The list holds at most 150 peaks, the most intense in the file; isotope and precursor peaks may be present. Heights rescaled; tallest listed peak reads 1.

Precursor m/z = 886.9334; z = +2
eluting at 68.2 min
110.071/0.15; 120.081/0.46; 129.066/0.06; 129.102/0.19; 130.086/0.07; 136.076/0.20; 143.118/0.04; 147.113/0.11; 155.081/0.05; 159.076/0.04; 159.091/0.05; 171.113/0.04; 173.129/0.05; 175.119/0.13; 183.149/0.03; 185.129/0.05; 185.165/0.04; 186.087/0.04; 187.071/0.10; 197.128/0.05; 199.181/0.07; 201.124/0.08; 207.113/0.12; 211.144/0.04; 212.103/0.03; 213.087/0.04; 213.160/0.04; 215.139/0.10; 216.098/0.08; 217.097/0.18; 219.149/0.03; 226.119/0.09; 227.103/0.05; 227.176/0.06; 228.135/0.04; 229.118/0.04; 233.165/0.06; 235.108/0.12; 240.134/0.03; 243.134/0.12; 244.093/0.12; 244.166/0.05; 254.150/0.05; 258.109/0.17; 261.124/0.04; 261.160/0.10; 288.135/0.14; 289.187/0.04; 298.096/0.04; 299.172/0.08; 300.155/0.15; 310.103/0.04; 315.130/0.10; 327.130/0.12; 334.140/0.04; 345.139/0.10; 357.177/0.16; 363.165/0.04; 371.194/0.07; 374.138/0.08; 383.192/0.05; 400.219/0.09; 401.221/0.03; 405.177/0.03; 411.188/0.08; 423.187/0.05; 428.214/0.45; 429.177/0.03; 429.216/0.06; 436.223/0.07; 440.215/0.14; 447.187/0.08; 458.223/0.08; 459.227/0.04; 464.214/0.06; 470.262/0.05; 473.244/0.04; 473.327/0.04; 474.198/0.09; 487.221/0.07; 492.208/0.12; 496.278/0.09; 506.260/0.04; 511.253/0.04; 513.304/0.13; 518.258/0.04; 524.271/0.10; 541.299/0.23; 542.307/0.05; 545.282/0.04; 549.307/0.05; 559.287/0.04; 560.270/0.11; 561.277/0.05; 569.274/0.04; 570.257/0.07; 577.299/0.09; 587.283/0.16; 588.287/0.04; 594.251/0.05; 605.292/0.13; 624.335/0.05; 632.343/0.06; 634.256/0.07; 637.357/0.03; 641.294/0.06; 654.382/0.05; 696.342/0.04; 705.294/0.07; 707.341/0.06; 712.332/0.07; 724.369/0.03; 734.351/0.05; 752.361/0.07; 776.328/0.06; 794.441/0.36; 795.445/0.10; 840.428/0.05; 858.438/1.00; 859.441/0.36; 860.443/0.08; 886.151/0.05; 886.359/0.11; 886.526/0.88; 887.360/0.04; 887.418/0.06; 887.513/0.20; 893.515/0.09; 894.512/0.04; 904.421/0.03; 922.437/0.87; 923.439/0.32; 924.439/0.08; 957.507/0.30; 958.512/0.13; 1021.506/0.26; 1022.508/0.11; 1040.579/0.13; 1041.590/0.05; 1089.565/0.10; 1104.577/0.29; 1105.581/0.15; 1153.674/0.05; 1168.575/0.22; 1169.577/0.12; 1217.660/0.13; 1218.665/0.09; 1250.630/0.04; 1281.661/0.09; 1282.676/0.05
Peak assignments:
| m/z | ion |
|---|---|
| 147.113 | y1 +K |
| 289.187 | y3 +AA |
| 436.223 | y4 +M[+15.9949] |
| 549.307 | y5 +L |
| 696.342 | y6 +M[+15.9949] |
| 922.437 | y8 +PE |
| 1021.506 | y9 +V |
| 511.253 | y9(2+) |
| 1168.575 | y10 +F |
| 1281.661 | y11 +L |
| 235.108 | b2 +FS |
| 363.165 | b4 +AG |
| 492.208 | b5 +E |
| 605.292 | b6 +L |
| 752.361 | b7 +F |
| 129.102 | y1-H2O |
| 130.086 | y1-NH3 |
| 201.124 | y2-NH3 |
| 632.343 | y6-CH4SO |
| 858.438 | y8-CH4SO |
| 904.421 | y8-H2O |
| 957.507 | y9-CH4SO |
| 1104.577 | y10-CH4SO |
| 1217.660 | y11-CH4SO |
| 217.097 | b2-H2O |
| 288.135 | b3-H2O |
| 474.198 | b5-H2O |
| 587.283 | b6-H2O |
| 207.113 | a2 |
| 464.214 | a5 |
| 577.299 | a6 |
| 724.369 | a7 |
| 216.098 | internal SAG |
| 258.109 | internal AGE |
| 300.155 | internal GEL |
| 345.139 | internal SAGE |
| 371.194 | internal AGEL |
| 374.138 | internal PEM[+15.9949] |
| 487.221 | internal PEM[+15.9949]L |
| 634.256 | internal PEM[+15.9949]LM[+15.9949] |
| 705.294 | internal PEM[+15.9949]LM[+15.9949]A |
| 120.081 | imm. F |
| 588.287 | b6-H2O iso1 |
| 859.441 | y8-CH4SO iso1 |
| 860.443 | y8-CH4SO iso2 |
| 923.439 | y8 iso1 |
| 924.439 | y8 iso2 |
| 958.512 | y9-CH4SO iso1 |
| 1022.508 | y9 iso1 |
| 1105.581 | y10-CH4SO iso1 |
| 1169.577 | y10 iso1 |
| 1218.665 | y11-CH4SO iso1 |
Best hit: FSAGELFVPEM[+15.9949]LM[+15.9949]AAK (prob. 0.99)
Modifications: oxidation on M11 and oxidation on M13; Elemental formula: C80H125N17O24S2; Error: -0.1 ppm; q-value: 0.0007; Measured neutral mass: 1771.852 Da

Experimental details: Digestion of the proteins employed trypsin. How were the spectra acquired? On Orbitrap Exploris 480, using HCD.